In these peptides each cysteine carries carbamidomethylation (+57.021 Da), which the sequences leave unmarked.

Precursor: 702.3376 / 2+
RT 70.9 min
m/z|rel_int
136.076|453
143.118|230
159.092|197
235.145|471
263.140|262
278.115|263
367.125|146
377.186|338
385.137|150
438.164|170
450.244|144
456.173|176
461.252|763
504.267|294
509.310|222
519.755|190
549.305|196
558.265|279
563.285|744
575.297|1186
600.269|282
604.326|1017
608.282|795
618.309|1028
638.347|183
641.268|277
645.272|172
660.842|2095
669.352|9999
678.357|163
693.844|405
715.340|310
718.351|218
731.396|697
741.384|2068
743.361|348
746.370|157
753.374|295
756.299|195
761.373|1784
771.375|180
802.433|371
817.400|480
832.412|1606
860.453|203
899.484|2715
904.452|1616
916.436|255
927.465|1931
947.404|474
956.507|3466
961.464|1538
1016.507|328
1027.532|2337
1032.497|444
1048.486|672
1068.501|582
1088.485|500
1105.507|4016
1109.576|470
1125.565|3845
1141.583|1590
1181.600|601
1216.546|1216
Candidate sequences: {"AVQGSEAWNWQK": "99%"}
PTMs: none; Share of listed intensity explained: 22%; Cleavages seen: 6 of 11; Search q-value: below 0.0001; Protein: Putative transmembrane protein (BN1205_043360, B9Q006); Position in protein: 258-269; Organism: Toxoplasma gondii; Precursor neutral mass: 1402.661 Da
Peaks accounted for: a2 at 143.118, imm. W at 159.092, y3 at 461.252, y4-NH3 at 558.265, y4 at 575.297, y10-H2O²⁺ at 608.282, y5 at 761.373, y6 at 832.412, y8 at 1048.486, y9-NH3 at 1088.485, y9 at 1105.507, y10-NH3 at 1216.546
Likely co-fragmented peptide: VYNAGPALNLEDK, charge 2, m/z 702.37; its peaks: b2 at 263.140, b3 at 377.186, y4 at 504.267, y5 at 618.309, y6 at 731.396, y7 at 802.433, y8 at 899.484, y9 at 956.507, y11 at 1141.583

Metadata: The study covers Homo sapiens and Toxoplasma gondii RH. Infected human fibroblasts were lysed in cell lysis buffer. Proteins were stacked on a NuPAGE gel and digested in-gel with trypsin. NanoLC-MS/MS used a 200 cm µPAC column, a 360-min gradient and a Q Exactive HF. Experimental condition: strain: RH AP2XII-1 mAID / AP2XI-2 mAID; material: infected human foreskin fibroblast cells; genotype: AP2XII-1 and AP2XI-2 conditional double knockdown (auxin-inducible degron); treatment: indole-3-acetic acid (AP2 depletion); time: 48 h; medium: DMEM with 10% fetal bovine serum. Proteins were digested with trypsin. The peptides were measured on Q Exactive HF.